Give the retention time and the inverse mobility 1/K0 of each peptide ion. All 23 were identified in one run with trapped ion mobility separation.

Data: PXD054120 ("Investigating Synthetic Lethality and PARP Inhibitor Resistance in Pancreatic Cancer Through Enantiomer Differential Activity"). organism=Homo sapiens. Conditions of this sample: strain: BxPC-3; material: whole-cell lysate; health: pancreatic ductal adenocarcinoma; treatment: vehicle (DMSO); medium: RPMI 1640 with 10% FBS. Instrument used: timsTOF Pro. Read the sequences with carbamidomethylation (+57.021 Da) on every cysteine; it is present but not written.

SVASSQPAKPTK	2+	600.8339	10.7	0.920
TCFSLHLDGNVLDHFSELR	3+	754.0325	45.7	0.987
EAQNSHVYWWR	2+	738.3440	28.3	1.008
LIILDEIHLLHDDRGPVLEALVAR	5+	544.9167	52.4	0.898
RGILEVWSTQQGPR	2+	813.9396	33.1	1.050
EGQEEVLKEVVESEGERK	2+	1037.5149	30.1	1.226
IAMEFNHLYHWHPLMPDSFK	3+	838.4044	42.1	1.016
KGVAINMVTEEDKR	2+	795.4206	20.4	1.060
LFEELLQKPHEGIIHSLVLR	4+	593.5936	43.5	0.911
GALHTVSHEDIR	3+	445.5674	14.8	0.789
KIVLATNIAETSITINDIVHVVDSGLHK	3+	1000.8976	54.5	1.230
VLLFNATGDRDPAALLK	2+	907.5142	42.1	1.165
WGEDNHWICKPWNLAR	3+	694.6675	36.8	0.919
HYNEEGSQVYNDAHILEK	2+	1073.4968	25.7	1.161
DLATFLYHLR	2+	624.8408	47.3	0.967
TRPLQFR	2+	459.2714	16.5	0.824
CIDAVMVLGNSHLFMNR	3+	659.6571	45.2	0.978
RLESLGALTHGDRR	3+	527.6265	18.5	0.844
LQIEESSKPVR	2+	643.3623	18.1	0.958
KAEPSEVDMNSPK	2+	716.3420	15.9	0.975
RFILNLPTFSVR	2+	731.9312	45.3	1.036
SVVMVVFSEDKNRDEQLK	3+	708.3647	31.3	0.952
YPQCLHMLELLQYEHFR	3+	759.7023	44.1	0.989